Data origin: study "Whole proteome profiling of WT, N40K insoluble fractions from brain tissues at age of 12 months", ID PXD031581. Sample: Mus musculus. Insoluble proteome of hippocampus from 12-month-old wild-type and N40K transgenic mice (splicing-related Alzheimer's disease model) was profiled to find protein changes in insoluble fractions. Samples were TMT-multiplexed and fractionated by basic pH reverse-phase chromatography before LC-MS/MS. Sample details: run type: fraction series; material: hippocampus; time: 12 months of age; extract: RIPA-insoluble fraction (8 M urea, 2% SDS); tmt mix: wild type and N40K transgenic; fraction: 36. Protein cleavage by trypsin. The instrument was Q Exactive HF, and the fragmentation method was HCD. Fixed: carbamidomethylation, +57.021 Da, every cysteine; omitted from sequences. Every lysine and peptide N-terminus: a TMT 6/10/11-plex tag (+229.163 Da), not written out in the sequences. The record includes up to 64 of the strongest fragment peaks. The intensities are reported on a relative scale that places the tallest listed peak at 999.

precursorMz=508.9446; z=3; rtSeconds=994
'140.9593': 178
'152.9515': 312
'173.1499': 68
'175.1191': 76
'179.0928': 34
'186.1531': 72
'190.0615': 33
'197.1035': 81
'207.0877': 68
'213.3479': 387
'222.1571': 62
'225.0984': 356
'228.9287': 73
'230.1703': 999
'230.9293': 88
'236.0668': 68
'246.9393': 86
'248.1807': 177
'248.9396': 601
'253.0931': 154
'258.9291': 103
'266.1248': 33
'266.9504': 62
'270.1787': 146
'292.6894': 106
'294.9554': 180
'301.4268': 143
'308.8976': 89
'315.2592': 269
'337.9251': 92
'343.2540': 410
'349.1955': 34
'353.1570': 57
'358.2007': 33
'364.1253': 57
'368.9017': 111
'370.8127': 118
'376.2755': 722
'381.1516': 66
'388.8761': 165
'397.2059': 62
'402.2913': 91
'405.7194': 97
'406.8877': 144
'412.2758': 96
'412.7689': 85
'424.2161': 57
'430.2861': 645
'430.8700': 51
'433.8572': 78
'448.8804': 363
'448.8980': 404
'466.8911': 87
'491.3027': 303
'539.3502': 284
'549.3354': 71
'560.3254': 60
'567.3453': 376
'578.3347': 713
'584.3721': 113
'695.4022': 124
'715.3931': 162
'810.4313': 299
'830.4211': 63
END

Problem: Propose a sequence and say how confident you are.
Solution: ISHQDHSDK, high

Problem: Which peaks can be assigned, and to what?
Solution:
  197.1035 internal SH-CO
  207.0877 internal SH-H2O
  225.0984 internal SH
  230.1703 intact tag
  253.0931 internal DH
  266.1248 internal HQ
  315.2592 a1
  343.2540 b1
  349.1955 y4-H2O++
  353.1570 internal SHQ
  358.2007 y4++
  376.2755 y1
  381.1516 internal HQD
  397.2059 b5-NH3++
  402.2913 a2
  405.7194 b5++
  412.2758 b2-H2O
  430.2861 b2
  491.3027 y2
  539.3502 a3
  549.3354 b3-H2O
  560.3254 y3-H2O
  567.3453 b3
  578.3347 y3
  695.4022 b4
  715.3931 y4
  810.4313 b5
  830.4211 y5

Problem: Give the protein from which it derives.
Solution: Citron Rho-interacting kinase (Cit, P49025), residues 881 to 889.

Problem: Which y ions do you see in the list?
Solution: y1, y2, y3, y4 and y5.